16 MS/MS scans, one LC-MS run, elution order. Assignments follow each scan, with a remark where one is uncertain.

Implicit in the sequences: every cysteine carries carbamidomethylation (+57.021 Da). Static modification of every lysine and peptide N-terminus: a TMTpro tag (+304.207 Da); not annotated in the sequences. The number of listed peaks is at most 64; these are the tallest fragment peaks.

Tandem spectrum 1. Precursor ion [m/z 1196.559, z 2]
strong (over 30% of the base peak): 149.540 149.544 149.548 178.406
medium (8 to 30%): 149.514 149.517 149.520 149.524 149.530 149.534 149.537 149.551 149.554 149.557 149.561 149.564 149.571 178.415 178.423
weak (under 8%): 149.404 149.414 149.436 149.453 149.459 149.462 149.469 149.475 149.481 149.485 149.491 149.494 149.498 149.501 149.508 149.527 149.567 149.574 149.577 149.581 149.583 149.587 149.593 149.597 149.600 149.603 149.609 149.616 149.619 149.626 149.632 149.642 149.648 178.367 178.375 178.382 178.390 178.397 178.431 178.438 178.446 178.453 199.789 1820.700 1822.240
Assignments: none
Suggested sequence: no confident match

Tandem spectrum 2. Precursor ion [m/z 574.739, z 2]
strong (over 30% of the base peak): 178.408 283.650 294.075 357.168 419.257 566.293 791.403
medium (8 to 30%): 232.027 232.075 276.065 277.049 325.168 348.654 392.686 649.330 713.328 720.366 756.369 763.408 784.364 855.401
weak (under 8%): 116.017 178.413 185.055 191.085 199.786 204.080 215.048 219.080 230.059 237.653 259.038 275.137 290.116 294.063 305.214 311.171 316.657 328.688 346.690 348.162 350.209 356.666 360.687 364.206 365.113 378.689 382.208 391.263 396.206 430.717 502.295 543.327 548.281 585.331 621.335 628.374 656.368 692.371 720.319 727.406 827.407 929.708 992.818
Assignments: none
Suggested sequence: no reliable match

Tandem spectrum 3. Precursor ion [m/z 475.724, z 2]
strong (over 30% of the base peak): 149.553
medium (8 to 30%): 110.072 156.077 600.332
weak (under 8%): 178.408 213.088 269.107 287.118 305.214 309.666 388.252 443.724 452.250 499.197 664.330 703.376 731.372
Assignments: none
Suggested sequence: none found

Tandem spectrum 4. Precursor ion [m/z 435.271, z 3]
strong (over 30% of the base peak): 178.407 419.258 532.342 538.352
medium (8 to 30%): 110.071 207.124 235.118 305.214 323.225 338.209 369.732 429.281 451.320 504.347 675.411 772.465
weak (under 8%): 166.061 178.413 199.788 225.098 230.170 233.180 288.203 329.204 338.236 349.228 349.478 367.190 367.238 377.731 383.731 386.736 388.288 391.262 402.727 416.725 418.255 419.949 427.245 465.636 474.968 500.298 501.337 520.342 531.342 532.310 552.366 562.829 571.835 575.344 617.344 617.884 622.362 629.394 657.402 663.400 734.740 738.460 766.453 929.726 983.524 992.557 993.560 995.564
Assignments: 451.32 is y1, 538.35 is y2, 675.41 is y3, 338.21 is y3(2+), 772.47 is y4, 386.74 is y4(2+), 532.34 is b3, 629.39 is b4, 766.45 is b5, 383.73 is b5(2+), 427.25 is b6(2+), 520.34 is y2-18, 657.40 is y3-18, 329.20 is y3-18(2+), 377.73 is y4-18(2+), 504.35 is a3, 738.46 is a5, 207.12 is internal PH-28, 225.10 is internal HS, 235.12 is internal PH, 110.07 is H immonium, 305.21 is whole tag
Suggested sequence: GLGPHSK
Confidence: 0.45
Close rivals: GGLPHSK [0.05]

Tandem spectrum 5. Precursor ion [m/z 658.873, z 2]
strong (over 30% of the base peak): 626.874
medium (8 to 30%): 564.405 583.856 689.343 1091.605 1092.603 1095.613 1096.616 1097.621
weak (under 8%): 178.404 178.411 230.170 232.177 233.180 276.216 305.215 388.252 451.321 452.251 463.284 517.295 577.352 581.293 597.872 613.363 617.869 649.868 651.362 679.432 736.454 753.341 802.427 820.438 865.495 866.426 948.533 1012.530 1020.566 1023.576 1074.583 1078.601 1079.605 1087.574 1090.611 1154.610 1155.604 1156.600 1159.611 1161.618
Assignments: none
Suggested sequence: unassigned

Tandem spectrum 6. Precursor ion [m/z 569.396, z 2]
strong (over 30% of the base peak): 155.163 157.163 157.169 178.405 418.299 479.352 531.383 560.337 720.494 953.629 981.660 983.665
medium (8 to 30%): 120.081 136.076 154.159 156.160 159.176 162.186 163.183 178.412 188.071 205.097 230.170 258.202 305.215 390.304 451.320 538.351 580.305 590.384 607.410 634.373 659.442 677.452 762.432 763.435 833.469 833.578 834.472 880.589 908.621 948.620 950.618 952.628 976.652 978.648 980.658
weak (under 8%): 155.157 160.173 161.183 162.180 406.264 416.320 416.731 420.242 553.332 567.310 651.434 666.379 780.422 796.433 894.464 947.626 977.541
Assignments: none
Suggested sequence: unidentified

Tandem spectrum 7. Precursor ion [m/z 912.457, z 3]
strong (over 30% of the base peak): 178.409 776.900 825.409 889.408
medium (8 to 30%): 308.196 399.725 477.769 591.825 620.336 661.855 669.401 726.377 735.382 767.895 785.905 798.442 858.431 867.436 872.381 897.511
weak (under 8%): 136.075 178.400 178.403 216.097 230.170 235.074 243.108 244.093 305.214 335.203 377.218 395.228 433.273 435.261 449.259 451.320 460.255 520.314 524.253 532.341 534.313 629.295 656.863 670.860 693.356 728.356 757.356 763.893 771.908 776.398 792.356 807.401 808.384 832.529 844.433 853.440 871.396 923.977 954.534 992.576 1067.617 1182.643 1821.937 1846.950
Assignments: none
Suggested sequence: no peptide assigned

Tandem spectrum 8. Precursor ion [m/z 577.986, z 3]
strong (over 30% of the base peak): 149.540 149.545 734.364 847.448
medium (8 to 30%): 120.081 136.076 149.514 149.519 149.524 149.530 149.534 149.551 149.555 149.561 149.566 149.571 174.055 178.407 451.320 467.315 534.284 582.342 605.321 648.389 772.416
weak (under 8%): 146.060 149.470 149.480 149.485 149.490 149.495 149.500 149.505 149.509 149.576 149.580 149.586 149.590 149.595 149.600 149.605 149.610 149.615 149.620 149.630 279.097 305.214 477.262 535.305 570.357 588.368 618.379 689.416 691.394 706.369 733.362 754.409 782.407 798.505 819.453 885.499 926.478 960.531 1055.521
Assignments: none
Suggested sequence: none found

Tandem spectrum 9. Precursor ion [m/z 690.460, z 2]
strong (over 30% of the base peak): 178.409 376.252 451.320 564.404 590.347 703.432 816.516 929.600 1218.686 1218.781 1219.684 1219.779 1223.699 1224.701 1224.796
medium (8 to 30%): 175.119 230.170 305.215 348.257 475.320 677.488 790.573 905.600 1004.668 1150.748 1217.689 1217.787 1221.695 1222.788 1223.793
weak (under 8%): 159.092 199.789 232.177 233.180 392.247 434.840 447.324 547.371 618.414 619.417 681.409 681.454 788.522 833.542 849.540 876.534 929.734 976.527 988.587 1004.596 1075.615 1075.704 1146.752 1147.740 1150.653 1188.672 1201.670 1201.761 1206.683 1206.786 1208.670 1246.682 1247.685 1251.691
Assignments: 451.32 is y1, 564.40 is y2, 677.49 is y3, 790.57 is y4, 905.60 is y5, 1004.67 is y6, 376.25 is b1, 475.32 is b2, 590.35 is b3, 703.43 is b4, 816.52 is b5, 929.60 is b6, 348.26 is a1, 447.32 is a2, 788.52 is a5, 681.45 is precursor-18(2+), 305.22 is whole tag
Suggested sequence: AVDLLLK
Confidence: 0.25
Close rivals: ADVLLLK [0.15]; ADVILLK [0.15]

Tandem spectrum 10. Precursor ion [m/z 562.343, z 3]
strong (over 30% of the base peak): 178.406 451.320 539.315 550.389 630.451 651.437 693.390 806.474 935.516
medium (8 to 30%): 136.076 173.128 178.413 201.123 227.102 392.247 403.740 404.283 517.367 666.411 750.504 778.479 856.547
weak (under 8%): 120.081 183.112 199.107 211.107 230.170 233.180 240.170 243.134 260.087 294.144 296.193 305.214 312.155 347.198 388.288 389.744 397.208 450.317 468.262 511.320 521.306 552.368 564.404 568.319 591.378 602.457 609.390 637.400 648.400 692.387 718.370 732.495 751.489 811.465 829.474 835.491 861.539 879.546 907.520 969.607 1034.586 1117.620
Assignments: 451.32 is y1, 550.39 is y2, 750.50 is y4, 879.55 is y5, 404.28 is b1, 648.40 is b3, 806.47 is b5, 935.52 is b6, 732.50 is y4-18, 861.54 is y5-18, 1117.62 is b8-18, 778.48 is a5, 907.52 is a6, 305.21 is whole tag
Suggested sequence: VMLTGESLVK
Confidence: 0.80

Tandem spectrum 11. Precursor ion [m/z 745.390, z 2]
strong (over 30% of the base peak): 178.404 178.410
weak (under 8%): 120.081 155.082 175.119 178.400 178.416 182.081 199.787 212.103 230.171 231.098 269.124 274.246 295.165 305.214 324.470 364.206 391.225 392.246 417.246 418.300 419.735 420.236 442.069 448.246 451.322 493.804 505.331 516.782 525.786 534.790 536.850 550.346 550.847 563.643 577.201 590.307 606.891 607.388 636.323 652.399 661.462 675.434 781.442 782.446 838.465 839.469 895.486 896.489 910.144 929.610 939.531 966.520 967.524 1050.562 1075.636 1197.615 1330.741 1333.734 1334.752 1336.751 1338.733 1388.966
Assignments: none
Suggested sequence: none found

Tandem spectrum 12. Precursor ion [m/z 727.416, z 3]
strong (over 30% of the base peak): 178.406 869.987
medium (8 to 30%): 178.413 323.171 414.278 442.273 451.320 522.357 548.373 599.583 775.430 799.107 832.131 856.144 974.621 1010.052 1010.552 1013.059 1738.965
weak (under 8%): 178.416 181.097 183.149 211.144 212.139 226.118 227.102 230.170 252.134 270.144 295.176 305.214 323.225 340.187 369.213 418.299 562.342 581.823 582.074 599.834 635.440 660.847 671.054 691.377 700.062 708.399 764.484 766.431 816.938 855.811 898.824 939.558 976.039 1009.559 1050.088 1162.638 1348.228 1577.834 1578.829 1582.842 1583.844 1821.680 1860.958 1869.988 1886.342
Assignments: none
Suggested sequence: no confident match

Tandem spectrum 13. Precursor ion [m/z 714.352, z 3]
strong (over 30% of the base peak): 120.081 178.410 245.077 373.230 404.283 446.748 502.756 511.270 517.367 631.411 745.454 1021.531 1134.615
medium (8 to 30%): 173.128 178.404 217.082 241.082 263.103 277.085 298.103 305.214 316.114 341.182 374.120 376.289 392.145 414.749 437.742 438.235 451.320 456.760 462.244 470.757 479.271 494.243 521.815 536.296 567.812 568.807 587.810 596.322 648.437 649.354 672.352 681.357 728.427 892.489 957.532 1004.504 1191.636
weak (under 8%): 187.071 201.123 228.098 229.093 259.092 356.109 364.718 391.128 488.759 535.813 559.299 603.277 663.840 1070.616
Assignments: none
Suggested sequence: not identified

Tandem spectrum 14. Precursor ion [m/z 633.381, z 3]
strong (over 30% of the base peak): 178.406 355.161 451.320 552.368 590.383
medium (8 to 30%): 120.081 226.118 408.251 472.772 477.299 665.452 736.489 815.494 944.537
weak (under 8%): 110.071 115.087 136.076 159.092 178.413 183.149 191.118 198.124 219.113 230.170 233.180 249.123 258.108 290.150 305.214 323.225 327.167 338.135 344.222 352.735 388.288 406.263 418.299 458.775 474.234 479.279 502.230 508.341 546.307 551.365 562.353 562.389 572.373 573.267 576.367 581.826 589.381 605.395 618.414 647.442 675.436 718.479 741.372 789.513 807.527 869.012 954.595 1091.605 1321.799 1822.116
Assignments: none
Suggested sequence: unidentified

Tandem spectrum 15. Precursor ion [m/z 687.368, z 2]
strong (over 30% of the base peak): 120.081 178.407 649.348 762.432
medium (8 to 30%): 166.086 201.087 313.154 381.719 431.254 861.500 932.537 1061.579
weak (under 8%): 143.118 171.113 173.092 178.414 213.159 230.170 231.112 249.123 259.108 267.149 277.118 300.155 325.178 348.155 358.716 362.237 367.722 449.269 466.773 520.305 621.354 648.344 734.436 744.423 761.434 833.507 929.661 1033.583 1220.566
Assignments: none
Suggested sequence: no confident match

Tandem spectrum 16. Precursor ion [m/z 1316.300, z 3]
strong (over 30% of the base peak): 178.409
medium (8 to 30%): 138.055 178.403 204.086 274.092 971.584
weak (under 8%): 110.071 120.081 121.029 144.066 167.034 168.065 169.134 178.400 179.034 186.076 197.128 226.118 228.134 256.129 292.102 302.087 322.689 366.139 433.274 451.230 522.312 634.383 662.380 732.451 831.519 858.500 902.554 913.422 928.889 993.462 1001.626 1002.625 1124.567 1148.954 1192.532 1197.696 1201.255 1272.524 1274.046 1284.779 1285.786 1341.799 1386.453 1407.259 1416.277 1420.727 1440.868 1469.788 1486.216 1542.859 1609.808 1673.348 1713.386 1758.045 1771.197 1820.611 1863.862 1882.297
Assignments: none
Suggested sequence: no peptide assigned

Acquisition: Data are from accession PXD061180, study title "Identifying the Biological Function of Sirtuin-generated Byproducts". The sample comes from Homo sapiens. Proteins were proteolysed with trypsin. These are HCD spectra acquired on Orbitrap Fusion Lumos.